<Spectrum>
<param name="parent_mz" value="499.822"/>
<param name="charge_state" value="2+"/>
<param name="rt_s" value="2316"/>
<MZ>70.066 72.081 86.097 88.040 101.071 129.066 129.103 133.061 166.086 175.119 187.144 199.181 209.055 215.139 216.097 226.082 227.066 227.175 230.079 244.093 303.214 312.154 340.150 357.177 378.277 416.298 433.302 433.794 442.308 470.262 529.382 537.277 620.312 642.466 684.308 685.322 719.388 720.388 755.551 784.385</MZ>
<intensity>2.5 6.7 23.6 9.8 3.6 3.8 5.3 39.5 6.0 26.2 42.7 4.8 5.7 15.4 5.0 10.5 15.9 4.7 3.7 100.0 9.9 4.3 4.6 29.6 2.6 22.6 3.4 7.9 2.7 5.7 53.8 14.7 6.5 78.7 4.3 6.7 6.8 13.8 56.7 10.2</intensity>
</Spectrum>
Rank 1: DQLLLLKR (almost certain, 99%)
Formula: C45H83N13O12; Intensity explained: 70%; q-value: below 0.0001; Protein match: Uncharacterized protein (SMACR_05521, A0A8S8ZW50); Protein's organism: Sordaria macrospora; Stretches of unproven order: none
Assignments:
86.097 imm L/I
88.040 a1
101.071 imm Q
175.119 y1
199.181 internal LL-CO
216.097 a2
226.082 b2-H2O
227.066 b2-NH3
227.175 internal LL
244.093 b2
303.214 y2
340.150 b3-NH3
357.177 b3
378.277 y6^2+
416.298 y3
433.794 y7-NH3^2+
442.308 y7^2+
470.262 b4
529.382 y4
642.466 y5
755.551 y6

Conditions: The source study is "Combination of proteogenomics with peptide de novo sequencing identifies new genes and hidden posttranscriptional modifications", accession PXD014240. The sample derives from Sordaria macrospora. Conditions of this sample: strain: R19027 (wild type); genotype: wild type; genome: PRJNA391581; material: mycelium; time: 7 days; medium: BMM liquid medium; method: trypsin digestion, pH 8. Digestion was done with trypsin.